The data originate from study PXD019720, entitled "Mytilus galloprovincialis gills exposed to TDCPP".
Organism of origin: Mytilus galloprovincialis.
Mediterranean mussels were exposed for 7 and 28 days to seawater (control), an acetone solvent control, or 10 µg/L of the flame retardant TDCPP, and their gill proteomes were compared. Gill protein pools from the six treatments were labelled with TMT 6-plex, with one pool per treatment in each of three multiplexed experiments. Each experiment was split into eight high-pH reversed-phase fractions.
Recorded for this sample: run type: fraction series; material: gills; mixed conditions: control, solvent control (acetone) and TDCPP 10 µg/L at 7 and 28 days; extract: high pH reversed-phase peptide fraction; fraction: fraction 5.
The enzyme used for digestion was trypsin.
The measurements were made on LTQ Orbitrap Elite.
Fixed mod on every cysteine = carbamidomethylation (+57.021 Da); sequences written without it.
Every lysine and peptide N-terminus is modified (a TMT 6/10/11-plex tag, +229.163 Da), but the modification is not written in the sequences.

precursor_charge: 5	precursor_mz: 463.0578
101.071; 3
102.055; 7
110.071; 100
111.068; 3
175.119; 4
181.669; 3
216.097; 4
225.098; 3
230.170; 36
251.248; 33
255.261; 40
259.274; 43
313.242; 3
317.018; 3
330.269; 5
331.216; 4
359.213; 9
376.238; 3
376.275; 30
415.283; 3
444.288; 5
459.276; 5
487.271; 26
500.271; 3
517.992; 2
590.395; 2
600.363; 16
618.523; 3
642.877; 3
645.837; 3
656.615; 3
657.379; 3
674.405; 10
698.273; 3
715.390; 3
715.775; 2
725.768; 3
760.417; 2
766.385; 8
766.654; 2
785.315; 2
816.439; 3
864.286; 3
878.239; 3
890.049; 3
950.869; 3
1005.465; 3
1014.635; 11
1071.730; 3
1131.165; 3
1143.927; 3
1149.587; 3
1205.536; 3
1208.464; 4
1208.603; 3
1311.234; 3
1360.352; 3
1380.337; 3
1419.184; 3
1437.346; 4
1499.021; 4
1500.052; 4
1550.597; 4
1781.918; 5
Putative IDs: {"EQLGKHESQTDHSK": "almost certain"}
Calculated mass: 2310.2537 Da
Error: -0.4 ppm
Intensity explained: 45%
Protein match: Cortactin (MGAL_10B060792, A0A8B6BP95)
Organism: Mytilus galloprovincialis
Observed mass: 2310.253 Da
Ions assigned:
- y1 +K, 376.275
- y4 +DHS, 715.390
- y5 +T, 816.439
- b1 +E, 359.213
- b2 +Q, 487.271
- b4 +LG, 657.379
- b5 +K, 1014.635
- a1, 331.216
- a2, 459.276
- imm Q, 101.071
- imm E, 102.055
- imm H, 110.071
- whole tag, 230.170